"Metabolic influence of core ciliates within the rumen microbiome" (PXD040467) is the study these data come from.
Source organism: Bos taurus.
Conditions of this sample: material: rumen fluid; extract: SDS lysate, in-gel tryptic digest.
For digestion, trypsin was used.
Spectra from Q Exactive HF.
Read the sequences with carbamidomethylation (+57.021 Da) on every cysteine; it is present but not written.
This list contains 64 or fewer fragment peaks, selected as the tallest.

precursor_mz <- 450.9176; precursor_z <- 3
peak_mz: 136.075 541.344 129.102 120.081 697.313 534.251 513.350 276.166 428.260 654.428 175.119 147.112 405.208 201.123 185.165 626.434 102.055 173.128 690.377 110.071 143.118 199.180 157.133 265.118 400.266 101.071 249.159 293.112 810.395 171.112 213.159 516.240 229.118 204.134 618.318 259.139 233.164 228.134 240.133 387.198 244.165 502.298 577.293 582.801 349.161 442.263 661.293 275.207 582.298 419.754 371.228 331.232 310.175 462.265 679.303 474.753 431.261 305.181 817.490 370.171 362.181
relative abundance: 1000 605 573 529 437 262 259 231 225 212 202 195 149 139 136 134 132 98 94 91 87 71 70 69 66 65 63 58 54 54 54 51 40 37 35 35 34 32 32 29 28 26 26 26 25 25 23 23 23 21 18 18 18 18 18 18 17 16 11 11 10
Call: R[+14.0157]ISGLIYEETR
How sure: strong
Modifications: methylation on R1
Formula: C59H99N17O19
Mass error: +0.5 ppm
Explained intensity: 66%
Bond coverage: 7 of 10
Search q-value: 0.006
Observed mass: 1349.731 Da
Order not shown by the fragments: R1-G4
Annotated peaks: 102.055 imm E | 136.075 imm Y | 143.118 int. GL-CO | 171.112 int. GL | 173.128 int. IS-CO | 175.119 y1 | 201.123 int. IS | 259.139 y2-NH3 | 265.118 int. YE-CO | 276.166 y2 | 293.112 int. YE | 349.161 y5++ | 371.228 int. ISGL | 387.198 y3-H2O | 400.266 a4 | 405.208 y3 | 428.260 b4 | 513.350 a5 | 516.240 y4-H2O | 534.251 y4 | 541.344 b5 | 582.298 y10-NH3++ | 582.801 y10-NH3++ isotope | 626.434 a6 | 654.428 b6 | 679.303 y5-H2O | 697.313 y5 | 810.395 y6 | 817.490 b7